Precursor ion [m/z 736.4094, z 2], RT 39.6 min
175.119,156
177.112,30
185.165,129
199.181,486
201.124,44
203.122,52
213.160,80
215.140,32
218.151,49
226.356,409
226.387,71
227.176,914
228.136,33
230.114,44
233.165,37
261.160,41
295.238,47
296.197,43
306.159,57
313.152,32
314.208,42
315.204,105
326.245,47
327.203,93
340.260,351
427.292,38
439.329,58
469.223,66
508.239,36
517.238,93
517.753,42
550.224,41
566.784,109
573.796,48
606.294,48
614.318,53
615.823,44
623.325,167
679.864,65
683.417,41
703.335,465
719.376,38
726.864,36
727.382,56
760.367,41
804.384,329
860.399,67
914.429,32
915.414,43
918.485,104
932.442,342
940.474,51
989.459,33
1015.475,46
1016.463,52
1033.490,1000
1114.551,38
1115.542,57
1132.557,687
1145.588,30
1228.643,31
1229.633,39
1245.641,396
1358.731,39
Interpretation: ILIVTQTPHYMR
Confidence: almost certain, 99%
PTMs: none
Chemical formula: C67H110N18O17S
Monoisotopic mass: 1470.8017 Da
Mass error: +1.7 ppm
Matched intensity: 77%
Cleavages seen: 10 of 11
Taxon: Homo sapiens
Order not fixed by the main ion series: P8-H9
Annotated peaks: y8 = 1033.49 | b2 = 227.18 | y9 = 1132.56 | a2 = 199.18 | y5 = 703.34 | y10 = 1245.64 | b3 = 340.26 | y7 = 932.44 | y6 = 804.38 | y10^2+ = 623.33 | y1 = 175.12 | IV-CO internal = 185.17 | y9^2+ = 566.78 | IV internal = 213.16 | y3 = 469.22 | y11^2+ = 679.86 | b4 = 439.33 | y2 = 306.16 | y10-H2O^2+ = 614.32 | y8-NH3 = 1016.46 | LIV internal = 326.25 | y8-H2O = 1015.48 | VT internal = 201.12 | TQ internal = 230.11 | y7-NH3 = 915.41 | IVT-H2O internal = 296.20 | IVT internal = 314.21 | y11 = 1358.73 | LIVT internal = 427.29 | y9-H2O = 1114.55 | y8-H2O^2+ = 508.24 | y7-H2O = 914.43

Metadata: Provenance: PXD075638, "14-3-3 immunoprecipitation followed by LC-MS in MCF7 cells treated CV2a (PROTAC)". The origin of the sample is Homo sapiens. Sample conditions: strain: MCF7; material: cells; extract: pan-14-3-3 immunoprecipitation. Peptides were generated by digestion with trypsin. Run on Orbitrap Exploris 480, fragmented with HCD.